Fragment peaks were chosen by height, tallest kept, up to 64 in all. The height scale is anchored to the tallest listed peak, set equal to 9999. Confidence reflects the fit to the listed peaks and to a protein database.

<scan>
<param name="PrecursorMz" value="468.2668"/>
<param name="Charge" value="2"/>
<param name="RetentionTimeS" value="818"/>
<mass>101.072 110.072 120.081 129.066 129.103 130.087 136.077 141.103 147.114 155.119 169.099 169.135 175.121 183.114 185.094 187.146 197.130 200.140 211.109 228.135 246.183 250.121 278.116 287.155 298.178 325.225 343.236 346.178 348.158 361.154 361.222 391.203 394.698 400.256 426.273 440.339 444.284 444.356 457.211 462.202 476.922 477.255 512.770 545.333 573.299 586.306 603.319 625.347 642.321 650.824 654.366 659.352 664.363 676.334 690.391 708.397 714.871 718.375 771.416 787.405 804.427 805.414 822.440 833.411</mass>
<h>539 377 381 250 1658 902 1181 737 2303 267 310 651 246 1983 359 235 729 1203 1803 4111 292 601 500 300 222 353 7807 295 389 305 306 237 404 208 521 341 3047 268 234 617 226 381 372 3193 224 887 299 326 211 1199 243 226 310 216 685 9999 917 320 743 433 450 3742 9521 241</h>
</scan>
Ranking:
1) INYTTPVK: high, 99%
Chemical formula: C43H70N10O13; Calculated mass: 934.5124 Da; Precursor error: +7.1 ppm; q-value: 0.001; Source protein: Menaquinol oxidoreductase (C3Y92_18540, A0A4P6HUG8); Position in protein: 13-20; Order not shown by the fragments: none
Peak labels: 708.40 -> y6+, 822.44 -> y7+, 343.24 -> y3+, 228.14 -> b2+, 805.41 -> y7-NH3+, 545.33 -> y5+, 444.28 -> y4+, 147.11 -> y1+, 211.11 -> b2-NH3+, 129.10 -> y1-H2O+, 200.14 -> a2+, 136.08 -> immonium Y, 130.09 -> y1-NH3+, 197.13 -> int. PV, 690.39 -> y6-H2O+, 169.14 -> int. PV-CO, 250.12 -> int. NY-CO, 426.27 -> y4-H2O+, 278.12 -> int. NY, 804.43 -> y7-H2O+, 325.23 -> y3-H2O+, 246.18 -> y2+, 391.20 -> b3+, 298.18 -> int. TPV

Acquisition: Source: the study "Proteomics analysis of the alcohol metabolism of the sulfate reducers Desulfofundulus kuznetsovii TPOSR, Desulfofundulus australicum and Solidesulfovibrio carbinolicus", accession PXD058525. Experimental condition: material: cells; genotype: wild type; treatment: electron donor: ethanol; dose: 20 mM; medium: sulfate basal medium with cobalt and vitamin B12; time: mid-exponential phase. Protease used: trypsin. The mass spectrometer used was Orbitrap Exploris 480, with HCD as the fragmentation method.